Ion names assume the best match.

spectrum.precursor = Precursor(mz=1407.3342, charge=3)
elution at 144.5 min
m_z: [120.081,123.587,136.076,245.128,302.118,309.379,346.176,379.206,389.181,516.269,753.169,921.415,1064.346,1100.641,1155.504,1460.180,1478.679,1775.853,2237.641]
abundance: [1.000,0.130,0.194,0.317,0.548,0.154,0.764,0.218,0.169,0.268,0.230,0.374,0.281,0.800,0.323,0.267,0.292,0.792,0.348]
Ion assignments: 379.21 y3 | 516.27 y4 | 921.42 y7 | 1478.68 y12 | 1775.85 y15 | 346.18 b3 | 245.13 internal PF | 120.08 immonium F | 136.08 immonium Y
Sequences that fit:
#1 TPFITNPGYDTGNGIQLPGTSGQQPSLGQQMIFEEHGFR (0.60)
Precursor neutral mass: 4218.981 Da

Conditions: The proteins were cleaved with trypsin. Analysis was carried out on Q Exactive HF.